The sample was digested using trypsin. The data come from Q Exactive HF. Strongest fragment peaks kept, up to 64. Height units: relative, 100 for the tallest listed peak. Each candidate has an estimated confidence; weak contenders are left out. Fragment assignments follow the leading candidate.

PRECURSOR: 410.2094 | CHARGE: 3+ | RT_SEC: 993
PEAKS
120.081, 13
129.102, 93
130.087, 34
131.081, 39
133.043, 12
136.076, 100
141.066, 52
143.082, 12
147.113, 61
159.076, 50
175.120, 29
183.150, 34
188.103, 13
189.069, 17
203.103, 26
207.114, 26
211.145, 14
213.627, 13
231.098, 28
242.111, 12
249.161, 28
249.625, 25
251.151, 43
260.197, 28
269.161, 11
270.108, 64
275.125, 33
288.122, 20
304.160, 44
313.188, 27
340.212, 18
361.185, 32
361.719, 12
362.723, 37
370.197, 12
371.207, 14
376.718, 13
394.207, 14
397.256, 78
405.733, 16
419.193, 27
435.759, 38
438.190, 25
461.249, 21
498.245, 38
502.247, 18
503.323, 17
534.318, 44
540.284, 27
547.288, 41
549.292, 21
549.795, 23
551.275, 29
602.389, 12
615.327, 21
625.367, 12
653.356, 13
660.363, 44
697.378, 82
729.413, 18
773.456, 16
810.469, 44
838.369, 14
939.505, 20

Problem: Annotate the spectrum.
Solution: 147.113 [y1 +K], 260.197 [y2 +L], 397.256 [y3 +H], 534.318 [y4 +H], 697.378 [y5 +Y], 810.469 [y6 +I], 405.733 [y6++], 939.505 [y7 +E], 549.292 [y9++ +GT], 189.069 [b2 +MG], 129.102 [y1-H2O], 130.087 [y1-NH3], 461.249 [y7-H2O++], 540.284 [y9-H2O++], 438.190 [YHH internal], 551.275 [IYHH internal], 136.076 [imm. Y], 549.795 [y9++ isotope]

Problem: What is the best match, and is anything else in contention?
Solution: MGTEIYHHLK
Certainty: 0.99

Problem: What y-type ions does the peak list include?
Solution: y1, y2, y3, y4, y5, y6, y7 and y9.

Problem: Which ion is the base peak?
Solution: m/z 136.076, ion imm. Y, the immonium ion of tyrosine.